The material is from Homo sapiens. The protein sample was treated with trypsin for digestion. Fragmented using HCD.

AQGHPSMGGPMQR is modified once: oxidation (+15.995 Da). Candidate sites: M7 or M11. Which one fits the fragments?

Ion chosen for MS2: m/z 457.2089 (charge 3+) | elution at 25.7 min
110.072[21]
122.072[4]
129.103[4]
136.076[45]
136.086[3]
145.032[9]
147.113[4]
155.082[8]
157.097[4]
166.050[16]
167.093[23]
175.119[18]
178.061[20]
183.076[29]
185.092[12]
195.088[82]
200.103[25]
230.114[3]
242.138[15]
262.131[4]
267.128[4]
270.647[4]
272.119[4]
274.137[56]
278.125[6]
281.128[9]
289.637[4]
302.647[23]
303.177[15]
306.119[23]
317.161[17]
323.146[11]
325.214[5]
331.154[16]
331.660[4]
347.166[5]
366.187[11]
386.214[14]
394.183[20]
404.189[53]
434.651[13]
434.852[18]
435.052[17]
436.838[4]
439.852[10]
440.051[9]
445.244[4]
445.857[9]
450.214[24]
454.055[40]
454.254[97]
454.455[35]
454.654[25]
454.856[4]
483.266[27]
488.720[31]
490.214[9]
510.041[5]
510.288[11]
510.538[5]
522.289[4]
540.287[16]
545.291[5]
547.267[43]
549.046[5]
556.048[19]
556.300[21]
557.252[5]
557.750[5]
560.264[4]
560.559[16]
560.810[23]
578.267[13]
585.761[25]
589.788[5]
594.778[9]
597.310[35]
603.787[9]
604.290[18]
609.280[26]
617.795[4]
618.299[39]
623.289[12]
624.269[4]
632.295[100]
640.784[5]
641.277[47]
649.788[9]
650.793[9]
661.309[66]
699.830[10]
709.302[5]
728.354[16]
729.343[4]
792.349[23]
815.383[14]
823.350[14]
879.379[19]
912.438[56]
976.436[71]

When tested against y4(2+) at 274.137, y4 at 547.267 and y6 at 661.309, the placement at M11 holds and the placement at M7 does not. The site of modification is M11; the peptide is AQGHPSMGGPM(ox)QR.

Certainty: 99%
Assignments: y1 (175.119); y2 (303.177); y3 (450.214); y4 (547.267); y4(2+) (274.137); y5 (604.290); y5(2+) (302.647); y6 (661.309); y7 (792.349); y8 (879.379); y9 (976.436); y9(2+) (488.720); y10(2+) (557.252); y11(2+) (585.761); y12(2+) (649.788); b2 (200.103); b4 (394.183); b6 (578.267); b6(2+) (289.637); b7 (709.302); b9 (823.350); y3-CH4SO (386.214); y4-CH4SO (483.266); y4-CH4SO(2+) (242.138); y5-CH4SO (540.287); y5-CH4SO(2+) (270.647); y6-CH4SO (597.310); y7-CH4SO (728.354); y8-CH4SO (815.383); y9-CH4SO (912.438); y12-CH4SO(2+) (617.795); y12-H2O(2+) (640.784); y12-NH3(2+) (641.277); b2-NH3 (183.076); a4 (366.187); internal-QGH (323.146); H immonium (110.072); y10(2+) isotope (557.750)